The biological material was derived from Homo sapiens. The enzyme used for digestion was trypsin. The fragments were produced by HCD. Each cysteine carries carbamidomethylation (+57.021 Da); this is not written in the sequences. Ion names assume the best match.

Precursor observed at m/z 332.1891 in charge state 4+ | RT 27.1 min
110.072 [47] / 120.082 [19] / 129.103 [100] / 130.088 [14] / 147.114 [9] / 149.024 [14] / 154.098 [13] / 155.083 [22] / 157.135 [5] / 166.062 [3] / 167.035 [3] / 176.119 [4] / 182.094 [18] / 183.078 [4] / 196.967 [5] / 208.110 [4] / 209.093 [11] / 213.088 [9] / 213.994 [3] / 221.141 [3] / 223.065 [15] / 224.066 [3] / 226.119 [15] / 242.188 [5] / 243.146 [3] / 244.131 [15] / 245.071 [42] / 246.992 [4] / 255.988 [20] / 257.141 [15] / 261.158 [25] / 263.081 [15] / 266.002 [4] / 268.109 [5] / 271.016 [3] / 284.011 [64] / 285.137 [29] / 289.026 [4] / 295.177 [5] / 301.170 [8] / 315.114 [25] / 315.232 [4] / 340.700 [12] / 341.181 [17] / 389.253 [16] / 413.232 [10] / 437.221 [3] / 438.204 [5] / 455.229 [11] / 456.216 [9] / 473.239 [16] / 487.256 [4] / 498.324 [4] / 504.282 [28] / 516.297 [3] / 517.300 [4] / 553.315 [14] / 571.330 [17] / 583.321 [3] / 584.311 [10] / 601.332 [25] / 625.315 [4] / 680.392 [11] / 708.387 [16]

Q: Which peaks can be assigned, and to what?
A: 110.072 H immonium; 120.082 F immonium; 129.103 y1-H2O; 130.088 y1-NH3; 147.114 y1; 182.094 b2-H2O; 183.078 b2-NH3; 243.146 y2-H2O; 244.131 y2-NH3; 261.158 y2; 295.177 b3-H2O; 301.170 y5++; 389.253 y3; 413.232 internal-KFH; 455.229 internal-PDKN; 487.256 y4-NH3; 504.282 y4; 571.330 b5-NH3; 583.321 y5-H2O; 584.311 y5-NH3; 601.332 y5; 708.387 b6-NH3

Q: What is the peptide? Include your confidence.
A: {"QALKFHPDKNK": "secure, 99%"}

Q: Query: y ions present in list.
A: y1, y2, y3, y4 and y5.